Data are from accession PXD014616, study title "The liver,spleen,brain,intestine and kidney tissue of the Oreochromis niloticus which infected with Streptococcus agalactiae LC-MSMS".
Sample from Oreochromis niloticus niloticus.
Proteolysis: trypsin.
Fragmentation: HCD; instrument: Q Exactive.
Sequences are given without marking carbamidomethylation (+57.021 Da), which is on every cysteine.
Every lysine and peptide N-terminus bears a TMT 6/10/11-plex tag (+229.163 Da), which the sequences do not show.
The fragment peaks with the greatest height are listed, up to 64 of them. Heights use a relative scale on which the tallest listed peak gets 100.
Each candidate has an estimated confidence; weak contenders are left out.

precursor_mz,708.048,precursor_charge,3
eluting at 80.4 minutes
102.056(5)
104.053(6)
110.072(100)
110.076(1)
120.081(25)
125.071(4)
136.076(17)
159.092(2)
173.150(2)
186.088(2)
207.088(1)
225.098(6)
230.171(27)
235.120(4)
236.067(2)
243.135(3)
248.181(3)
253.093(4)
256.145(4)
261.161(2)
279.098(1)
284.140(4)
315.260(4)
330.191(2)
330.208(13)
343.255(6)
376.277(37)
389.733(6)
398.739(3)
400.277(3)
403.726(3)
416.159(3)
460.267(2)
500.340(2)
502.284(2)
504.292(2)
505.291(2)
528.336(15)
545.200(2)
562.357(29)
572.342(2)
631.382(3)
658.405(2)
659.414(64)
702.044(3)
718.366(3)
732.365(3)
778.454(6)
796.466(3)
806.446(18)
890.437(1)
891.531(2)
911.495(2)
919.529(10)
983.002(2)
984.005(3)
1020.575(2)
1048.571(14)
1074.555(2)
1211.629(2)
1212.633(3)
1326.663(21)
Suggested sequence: LGQMFLEYDHPWK
Assignment confidence: near certain, 99%
Monoisotopic mass: 2121.1123 Da
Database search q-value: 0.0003
Source protein: NCK associated protein 1 like (NCKAP1L, A0A669EQ98)
Protein positions: 172-184
Protein's organism: Oreochromis niloticus
Observed mass: 2121.122 Da
Order taken from the database: M4-F5
Fragment ions:
102.056  immonium E
104.053  immonium M
110.072  immonium H
120.081  immonium F
136.076  immonium Y
159.092  immonium W
186.088  int. GQ
225.098  int. DH-28
230.171  whole tag
235.120  int. HP
243.135  int. LE
253.093  int. DH
256.145  int. PW-28
261.161  int. FL
279.098  int. YD
284.140  int. PW
315.260  a1
330.208  y3^2
343.255  b1
376.277  y1
398.739  y4^2
400.277  b2
416.159  int. YDH
500.340  a3
528.336  b3
545.200  int. EYDH
562.357  y2
659.414  y3
702.044  precursor-18^3
732.365  b10^2
778.454  y4-18
796.466  y4
806.446  b5
890.437  y12^2
891.531  a6
911.495  y5
919.529  b6
1020.575  a7
1048.571  b7
1074.555  y6
1211.629  b8
1212.633  b8+i
1326.663  b9